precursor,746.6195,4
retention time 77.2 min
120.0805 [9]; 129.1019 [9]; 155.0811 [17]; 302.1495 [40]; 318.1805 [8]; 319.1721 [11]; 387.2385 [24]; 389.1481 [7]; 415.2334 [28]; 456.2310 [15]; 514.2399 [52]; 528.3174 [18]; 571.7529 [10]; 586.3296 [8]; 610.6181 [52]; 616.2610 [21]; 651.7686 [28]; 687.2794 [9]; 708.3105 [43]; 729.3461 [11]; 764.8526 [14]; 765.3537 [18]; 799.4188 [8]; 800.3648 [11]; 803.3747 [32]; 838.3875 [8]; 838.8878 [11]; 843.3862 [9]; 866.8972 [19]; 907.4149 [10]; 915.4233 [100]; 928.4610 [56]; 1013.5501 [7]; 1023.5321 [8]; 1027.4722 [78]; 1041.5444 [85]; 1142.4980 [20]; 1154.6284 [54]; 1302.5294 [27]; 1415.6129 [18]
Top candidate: LKGIEEEEILPGFILC(cam)DPSNLC(cam)HSGR
ID confidence: 99%
Explained intensity: 90%; Bonds covered: 16 of 25; Taxon: Homo sapiens; Residues the ladder does not order: L1-E7, P18-S19, S24-R26
Annotated peaks: immonium F 120.0805, int. PG 155.0811, int. PGF 302.1495, int. GFI 318.1805, y3+ 319.1721, int. LC(cam)D 389.1481, int. LPGF 415.2334, y4+ 456.2310, y9++ 514.2399, int. PGFIL 528.3174, y10++ 571.7529, y16+++ 610.6181, y5+ 616.2610, y11++ 651.7686, y12++ 708.3105, y6+ 729.3461, y13++ 764.8526, y13++ M+1 765.3537, b7+ 799.4188, y14++ 838.3875, y14++ M+1 838.8878, y7+ 843.3862, y15++ 866.8972, y16++ 915.4233, b8+ 928.4610, a9+ 1013.5501, b9-H2O+ 1023.5321, y9+ 1027.4722, b9+ 1041.5444, y10+ 1142.4980, b10+ 1154.6284, y11+ 1302.5294, y12+ 1415.6129

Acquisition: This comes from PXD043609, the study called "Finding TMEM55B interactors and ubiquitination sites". Sampled organism(s): Homo sapiens. The peptides result from digestion with trypsin. Precursors were fragmented using HCD; instrument: Orbitrap Fusion Lumos.